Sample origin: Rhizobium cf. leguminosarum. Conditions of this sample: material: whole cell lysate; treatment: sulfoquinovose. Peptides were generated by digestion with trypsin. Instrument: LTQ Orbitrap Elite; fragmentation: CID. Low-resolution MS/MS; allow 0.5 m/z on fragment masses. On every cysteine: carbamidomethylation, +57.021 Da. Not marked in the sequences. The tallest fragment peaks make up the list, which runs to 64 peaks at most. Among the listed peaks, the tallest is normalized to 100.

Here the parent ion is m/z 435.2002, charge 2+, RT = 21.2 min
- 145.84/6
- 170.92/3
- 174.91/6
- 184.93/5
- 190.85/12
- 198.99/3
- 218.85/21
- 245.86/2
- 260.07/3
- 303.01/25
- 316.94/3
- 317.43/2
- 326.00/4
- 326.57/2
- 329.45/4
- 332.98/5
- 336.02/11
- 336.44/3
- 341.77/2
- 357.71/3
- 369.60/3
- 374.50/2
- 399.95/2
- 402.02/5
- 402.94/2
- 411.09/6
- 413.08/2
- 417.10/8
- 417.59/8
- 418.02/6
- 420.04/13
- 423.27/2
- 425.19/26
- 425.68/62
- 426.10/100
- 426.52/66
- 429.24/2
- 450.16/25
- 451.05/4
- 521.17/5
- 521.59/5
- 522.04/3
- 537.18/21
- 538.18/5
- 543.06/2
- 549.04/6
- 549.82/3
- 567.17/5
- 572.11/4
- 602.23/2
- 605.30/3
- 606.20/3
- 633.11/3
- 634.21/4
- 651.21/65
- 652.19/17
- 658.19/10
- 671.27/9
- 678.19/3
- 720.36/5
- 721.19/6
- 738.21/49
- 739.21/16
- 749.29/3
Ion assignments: 426.10 = precursor-H2O(2+); 651.21 = y5; 738.21 = y6; 303.01 = y2; 450.16 = y3; 537.18 = y4; 218.85 = b2; 652.19 = y5 M+1; 739.21 = y6 M+1; 420.04 = b4; 190.85 = a2; 549.04 = b5-H2O; 174.91 = y1; 721.19 = y6-NH3; 402.02 = b4-H2O; 567.17 = b5; 538.18 = y4 M+1; 332.98 = b3; 451.05 = y3 M+1; 634.21 = y5-NH3; 678.19 = b6-NH3
Sequences that fit:
  MSNSM[Oxidation]KR, probability 99%
PTMs: oxidation on M5
Matched intensity: 57%
Bonds covered: 6 of 6
Precursor neutral mass: 868.386 Da